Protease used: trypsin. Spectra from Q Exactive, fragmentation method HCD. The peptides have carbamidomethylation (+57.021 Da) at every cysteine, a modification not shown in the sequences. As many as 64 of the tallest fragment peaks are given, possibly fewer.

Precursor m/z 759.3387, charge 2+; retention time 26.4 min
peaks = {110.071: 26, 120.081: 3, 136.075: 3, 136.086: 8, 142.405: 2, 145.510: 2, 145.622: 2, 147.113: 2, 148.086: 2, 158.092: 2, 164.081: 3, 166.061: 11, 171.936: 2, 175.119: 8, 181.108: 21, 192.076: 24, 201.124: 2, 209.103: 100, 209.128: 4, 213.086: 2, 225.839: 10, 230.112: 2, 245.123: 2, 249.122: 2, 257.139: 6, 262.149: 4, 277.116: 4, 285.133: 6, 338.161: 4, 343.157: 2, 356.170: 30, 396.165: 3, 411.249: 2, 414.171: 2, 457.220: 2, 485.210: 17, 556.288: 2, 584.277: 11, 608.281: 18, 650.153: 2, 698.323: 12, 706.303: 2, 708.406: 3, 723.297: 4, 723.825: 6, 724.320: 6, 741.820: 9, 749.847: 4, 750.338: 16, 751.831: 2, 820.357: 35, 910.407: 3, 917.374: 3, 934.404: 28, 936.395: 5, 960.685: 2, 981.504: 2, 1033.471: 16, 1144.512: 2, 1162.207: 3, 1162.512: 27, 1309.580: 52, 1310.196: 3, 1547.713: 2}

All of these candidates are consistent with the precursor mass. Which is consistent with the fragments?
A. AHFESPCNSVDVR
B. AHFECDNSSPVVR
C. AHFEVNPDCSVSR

Selected: C, AHFEVNPDCSVSR. Matching the b and y ions to the spectrum gives 8 for A, 8 for B and 16 for C.

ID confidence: confident, 99%
What each peak is: 110.071: Imm-H, 120.081: Imm-F, 158.092: y1-NH3, 175.119: y1, 181.108: a2, 209.103: b2, 213.086: internal PD, 245.123: y2-NH3, 249.122: internal FE-CO, 257.139: internal HF-CO, 262.149: y2, 277.116: internal FE, 285.133: internal HF, 338.161: b3-H2O, 356.170: b3, 457.220: a4, 485.210: b4, 556.288: a5, 584.277: b5, 608.281: y5, 698.323: b6, 723.297: y6, 723.825: y12(2+), 724.320: y12(2+) isotope, 750.338: parent-H2O(2+), 820.357: y7, 910.407: b8, 917.374: y8-NH3, 934.404: y8, 1033.471: y9, 1144.512: y10-H2O, 1162.512: y10, 1309.580: y11